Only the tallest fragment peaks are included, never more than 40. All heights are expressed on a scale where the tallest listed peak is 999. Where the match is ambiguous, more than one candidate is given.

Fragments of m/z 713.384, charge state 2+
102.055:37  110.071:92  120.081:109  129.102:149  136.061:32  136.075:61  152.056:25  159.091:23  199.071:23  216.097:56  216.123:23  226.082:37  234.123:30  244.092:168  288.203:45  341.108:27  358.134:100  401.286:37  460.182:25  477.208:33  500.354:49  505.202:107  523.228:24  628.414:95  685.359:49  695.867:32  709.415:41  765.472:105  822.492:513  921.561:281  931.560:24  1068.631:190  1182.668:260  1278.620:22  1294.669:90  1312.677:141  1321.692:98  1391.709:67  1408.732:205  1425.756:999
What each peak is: 102.055 = imm(E); 110.071 = imm(H); 120.081 = imm(F); 216.097 = a2; 226.082 = b2-H2O; 244.092 = b2; 288.203 = y2; 341.108 = b3-NH3; 358.134 = b3; 401.286 = y3; 477.208 = a4; 500.354 = y4; 505.202 = b4; 628.414 = y5; 765.472 = y6; 822.492 = y7; 921.561 = y8; 1068.631 = y9; 1182.668 = y10; 1294.669 = b11; 1425.756 = prec
Match: NENFVGHQVLRI - secure
Mods: none
Molecular formula: C63H100N20O18
Monoisotopic mass: 1424.7524 Da
Source protein: Carboxypeptidase A1 (Cpa1, Q7TPZ8)
Position in protein: 17-28
Species: Mus musculus
Order taken from the database: N1-E2

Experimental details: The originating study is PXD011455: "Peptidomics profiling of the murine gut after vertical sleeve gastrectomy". Source organism: Mus musculus. The study asks whether raised plasma GLP-1 and PYY after bariatric surgery come from changes in gut hormone production. Peptides were profiled in stomach, intestinal regions and pancreas of mice after vertical sleeve gastrectomy or sham surgery. Experimental condition: extract: 80% acetonitrile supernatant, HLB solid phase extraction, reduced and alkylated peptides. Proteolytic digestion was not part of the sample preparation. These spectra were measured on Q Exactive.